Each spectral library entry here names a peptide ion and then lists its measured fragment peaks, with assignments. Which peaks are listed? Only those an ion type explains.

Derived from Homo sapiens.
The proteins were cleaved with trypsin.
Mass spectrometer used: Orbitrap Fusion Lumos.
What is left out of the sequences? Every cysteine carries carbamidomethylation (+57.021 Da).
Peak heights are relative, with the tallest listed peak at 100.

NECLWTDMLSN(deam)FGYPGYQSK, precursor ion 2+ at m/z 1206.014
-----
159.0908, 5.6% immonium W
216.0964, 3.6% a2
244.0915, 10.4% b2
274.1230, 3.8% internal CL
318.1450, 3.7% internal GYP
344.1943, 4.3% y3-H2O
345.1760, 5.9% y3-NH3
362.2014, 4.0% y3
404.1229, 28.7% b3
446.2047, 8.4% internal PGYQ
517.2061, 8.2% b4
525.2673, 5.6% y4
582.2865, 4.2% y5
661.3351, 5.4% y6-H2O
662.3171, 8.2% y6-NH3
679.3391, 100.0% y6
703.2900, 6.5% b5
787.3163, 3.5% b6-NH3
842.3997, 9.2% y7
899.4205, 16.4% y8
1046.4933, 18.4% y9
1161.5176, 16.3% y10
1248.5520, 17.3% y11
1361.6328, 6.7% y12
1492.6849, 4.3% y13
1708.7521, 8.5% y15
-----
Certainty: 99%